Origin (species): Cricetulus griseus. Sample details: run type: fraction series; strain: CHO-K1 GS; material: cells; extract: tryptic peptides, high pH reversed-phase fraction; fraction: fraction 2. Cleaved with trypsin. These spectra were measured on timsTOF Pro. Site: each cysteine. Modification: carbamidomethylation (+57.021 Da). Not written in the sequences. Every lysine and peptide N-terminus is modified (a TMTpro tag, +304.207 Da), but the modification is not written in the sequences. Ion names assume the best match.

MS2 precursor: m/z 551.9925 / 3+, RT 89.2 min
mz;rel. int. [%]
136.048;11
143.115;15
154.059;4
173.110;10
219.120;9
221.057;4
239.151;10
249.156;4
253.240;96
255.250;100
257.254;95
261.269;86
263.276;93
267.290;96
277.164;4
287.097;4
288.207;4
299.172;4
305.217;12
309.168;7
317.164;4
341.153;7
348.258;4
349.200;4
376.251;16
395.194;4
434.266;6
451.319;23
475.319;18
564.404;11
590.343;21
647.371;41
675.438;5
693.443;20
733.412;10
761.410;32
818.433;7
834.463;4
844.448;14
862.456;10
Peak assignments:
y1	451.319
y2	564.404
y3	693.443
b1	376.251
b2	475.319
b3	590.343
b4	647.371
b5	761.410
b6	862.456
y3-H2O	675.438
b6-H2O	844.448
a1	348.258
a5	733.412
a6	834.463
int. DGN	287.097
Putative peptide: AVDGNTVELK
Estimated confidence: firm, 99%
PTMs: only the fixed ones
Elemental formula: C60[13C]14H126N14[15N]4O23
Calculated mass: 1652.9594 Da
Error: -2.3 ppm
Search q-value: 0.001
Protein's organism: Cricetulus griseus
Termini: one end was not made by the enzyme
Order taken from the database: none